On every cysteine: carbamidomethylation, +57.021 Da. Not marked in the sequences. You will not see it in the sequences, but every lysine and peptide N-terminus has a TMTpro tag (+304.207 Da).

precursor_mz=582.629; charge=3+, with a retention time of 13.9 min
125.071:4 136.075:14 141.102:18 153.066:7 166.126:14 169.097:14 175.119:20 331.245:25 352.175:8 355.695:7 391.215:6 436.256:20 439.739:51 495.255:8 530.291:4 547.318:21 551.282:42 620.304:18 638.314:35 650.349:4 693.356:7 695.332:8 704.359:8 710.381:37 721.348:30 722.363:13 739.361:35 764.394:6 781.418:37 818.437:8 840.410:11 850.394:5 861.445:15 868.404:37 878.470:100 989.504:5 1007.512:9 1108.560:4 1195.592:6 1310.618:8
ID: MEVVDETEALQR with a sodium ion in place of a proton (+21.982 Da) (unlocalised)
Conf.: 35%
Alternative assignments: nothing close
Precursor neutral mass: 1744.865 Da
Annotated peaks: 175.119: y(1), 638.314: y(5), 739.361: y(6), 868.404: y(7), 1310.618: y(11), 436.256: b(1), 878.470: b(5), 1007.512: b(6), 1108.560: b(7), 620.304: y(5)-H2O, 721.348: y(6)-H2O, 850.394: y(7)-H2O, 989.504: b(6)-H2O

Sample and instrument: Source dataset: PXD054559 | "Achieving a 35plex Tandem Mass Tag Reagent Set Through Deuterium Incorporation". Material from Homo sapiens was analysed. The sample: material: cells. The digest was prepared with trypsin. The spectra were recorded with HCD fragmentation.